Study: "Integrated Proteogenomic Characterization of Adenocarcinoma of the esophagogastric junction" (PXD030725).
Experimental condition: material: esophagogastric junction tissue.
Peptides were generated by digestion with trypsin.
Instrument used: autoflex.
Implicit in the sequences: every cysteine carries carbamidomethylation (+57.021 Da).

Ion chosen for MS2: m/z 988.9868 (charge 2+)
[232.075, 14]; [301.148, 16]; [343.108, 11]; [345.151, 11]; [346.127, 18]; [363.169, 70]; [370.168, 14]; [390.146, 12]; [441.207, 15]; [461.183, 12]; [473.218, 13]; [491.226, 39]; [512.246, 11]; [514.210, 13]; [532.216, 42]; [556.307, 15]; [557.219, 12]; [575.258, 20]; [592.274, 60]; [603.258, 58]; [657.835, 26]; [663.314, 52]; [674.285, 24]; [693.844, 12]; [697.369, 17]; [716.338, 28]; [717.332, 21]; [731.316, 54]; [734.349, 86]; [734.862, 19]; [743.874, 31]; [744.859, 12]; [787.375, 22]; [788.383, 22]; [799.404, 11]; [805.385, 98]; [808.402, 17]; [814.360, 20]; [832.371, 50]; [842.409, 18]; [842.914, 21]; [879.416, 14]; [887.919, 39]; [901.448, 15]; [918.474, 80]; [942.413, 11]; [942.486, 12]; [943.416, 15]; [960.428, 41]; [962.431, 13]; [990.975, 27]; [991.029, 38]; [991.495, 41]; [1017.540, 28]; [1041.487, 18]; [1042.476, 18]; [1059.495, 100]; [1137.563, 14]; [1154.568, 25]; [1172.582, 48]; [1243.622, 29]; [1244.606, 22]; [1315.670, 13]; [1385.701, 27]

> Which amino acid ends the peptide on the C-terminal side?
Leucine or isoleucine [L/I].

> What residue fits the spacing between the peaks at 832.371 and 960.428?
Measured gap 128.057 versus residue mass 128.059: a match to glutamine (Q).

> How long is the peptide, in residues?
19 residues.

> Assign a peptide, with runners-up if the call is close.
TEDSGLQTQVIAAATQCAL (prob. 99%)

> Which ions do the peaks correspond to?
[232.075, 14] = int CA; [301.148, 16] = n/a; [343.108, 11] = n/a; [345.151, 11] = n/a; [346.127, 18] = b_3; [363.169, 70] = y_3; [370.168, 14] = n/a; [390.146, 12] = int TQC; [441.207, 15] = n/a; [461.183, 12] = int ATQC; [473.218, 13] = y_4-H2O; [491.226, 39] = y_4; [512.246, 11] = n/a; [514.210, 13] = n/a; [532.216, 42] = n/a; [556.307, 15] = n/a; [557.219, 12] = n/a; [575.258, 20] = y_5-NH3; [592.274, 60] = y_5; [603.258, 58] = b_6; [657.835, 26] = n/a; [663.314, 52] = y_6; [674.285, 24] = n/a; [693.844, 12] = n/a; [697.369, 17] = n/a; [716.338, 28] = y_7-H2O; [717.332, 21] = y_7-NH3; [731.316, 54] = b_7; [734.349, 86] = y_7; [734.862, 19] = n/a; [743.874, 31] = n/a; [744.859, 12] = n/a; [787.375, 22] = y_8-H2O; [788.383, 22] = y_8-H2O isotope; [799.404, 11] = n/a; [805.385, 98] = y_8; [808.402, 17] = n/a; [814.360, 20] = b_8-H2O; [832.371, 50] = b_8; [842.409, 18] = n/a; [842.914, 21] = n/a; [879.416, 14] = n/a; [887.919, 39] = n/a; [901.448, 15] = y_9-NH3; [918.474, 80] = y_9; [942.413, 11] = b_9-H2O; [942.486, 12] = n/a; [943.416, 15] = b_9-NH3; [960.428, 41] = b_9; [962.431, 13] = n/a; [990.975, 27] = n/a; [991.029, 38] = n/a; [991.495, 41] = n/a; [1017.540, 28] = y_10; [1041.487, 18] = b_10-H2O; [1042.476, 18] = b_10-NH3; [1059.495, 100] = b_10; [1137.563, 14] = n/a; [1154.568, 25] = b_11-H2O; [1172.582, 48] = b_11; [1243.622, 29] = b_12; [1244.606, 22] = n/a; [1315.670, 13] = n/a; [1385.701, 27] = b_14

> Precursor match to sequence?
Taking 988.9833 as the calculated m/z, the error equals +3.5 ppm.